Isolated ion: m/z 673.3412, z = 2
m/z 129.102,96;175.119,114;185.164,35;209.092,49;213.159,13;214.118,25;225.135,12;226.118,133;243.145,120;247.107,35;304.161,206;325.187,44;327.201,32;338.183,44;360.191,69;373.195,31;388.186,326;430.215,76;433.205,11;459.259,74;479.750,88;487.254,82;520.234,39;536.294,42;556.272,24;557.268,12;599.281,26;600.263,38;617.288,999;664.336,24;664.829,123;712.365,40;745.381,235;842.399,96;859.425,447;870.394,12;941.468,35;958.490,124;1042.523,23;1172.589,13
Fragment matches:
  175.119 y(1)
  304.161 y(2)
  433.205 y(3)
  520.234 y(4)
  617.288 y(5)
  745.381 y(6)
  373.195 y(6)++
  859.425 y(7)
  430.215 y(7)++
  958.490 y(8)
  479.750 y(8)++
  536.294 y(9)++
  388.186 b(3)
  487.254 b(4)
  1042.523 b(9)
  599.281 y(5)-H2O
  600.263 y(5)-NH3
  842.399 y(7)-NH3
  941.468 y(8)-NH3
  712.365 b(6)-NH3
  247.107 a(2)
  360.191 a(3)
  459.259 a(4)
  664.336 p-H2O++
  664.829 p-NH3++
  185.164 int LV-CO
  213.159 int LV
  214.118 int VN
  243.145 int NK
  327.201 int LVN
Plausible peptides:
* [-17.0265]-QYLVNKPSEER - 0.99
Elemental formula: C59H92N16O20
Calculated mass: 1344.6674 Da
Precursor mass error: +0.3 ppm
Bonds covered: 9 of 10
Observed mass: 1344.668 Da
Order taken from the database: Q1-Y2

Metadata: Sample: Homo sapiens. Fragmentation was done with HCD.